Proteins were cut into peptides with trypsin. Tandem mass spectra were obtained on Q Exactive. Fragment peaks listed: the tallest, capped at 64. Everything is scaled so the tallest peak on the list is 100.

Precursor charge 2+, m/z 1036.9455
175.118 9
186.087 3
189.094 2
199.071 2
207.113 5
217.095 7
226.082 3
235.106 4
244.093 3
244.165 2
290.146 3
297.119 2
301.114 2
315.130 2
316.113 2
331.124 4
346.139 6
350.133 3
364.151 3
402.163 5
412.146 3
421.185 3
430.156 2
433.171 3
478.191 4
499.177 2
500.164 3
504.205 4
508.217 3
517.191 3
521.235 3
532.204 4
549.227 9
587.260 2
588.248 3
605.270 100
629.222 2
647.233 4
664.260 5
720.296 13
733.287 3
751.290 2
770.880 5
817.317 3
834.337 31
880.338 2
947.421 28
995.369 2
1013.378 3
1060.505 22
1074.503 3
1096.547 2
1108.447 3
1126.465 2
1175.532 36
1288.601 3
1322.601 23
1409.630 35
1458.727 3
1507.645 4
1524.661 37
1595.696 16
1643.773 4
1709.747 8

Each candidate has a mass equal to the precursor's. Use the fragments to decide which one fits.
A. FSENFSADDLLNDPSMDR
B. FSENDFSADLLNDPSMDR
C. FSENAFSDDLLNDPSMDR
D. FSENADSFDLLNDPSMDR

D
Matched b and y fragment ions: 17 for A, 17 for B, 19 for C and 23 for D.

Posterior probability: 99%
Matched peaks:
605.270 y5
1524.661 y13
1175.532 y10
1409.630 y12
834.337 y7
947.421 y8
1322.601 y11
1060.505 y9
1595.696 y14
720.296 y6
549.227 b5
175.118 y1
1709.747 y15
217.095 b2-H2O
346.139 b3-H2O
402.163 int SENA
207.113 a2
664.260 b6
532.204 b5-NH3
647.233 b6-NH3
235.106 b2
331.124 int SEN
1507.645 y13-NH3
478.191 b4
1013.378 b9
817.317 y7-NH3
290.146 y2
508.217 y4
186.087 int NA
244.093 int EN
1108.447 b10-H2O
521.235 a5
588.248 y5-NH3
421.185 y3
364.151 b3
226.082 int EN-H2O
350.133 int DSF
995.369 b9-H2O
587.260 y5-H2O
301.114 int NAD
751.290 b7
1126.465 b10
430.156 int ENAD
880.338 b8-H2O
297.119 int ENA-H2O
315.130 int ENA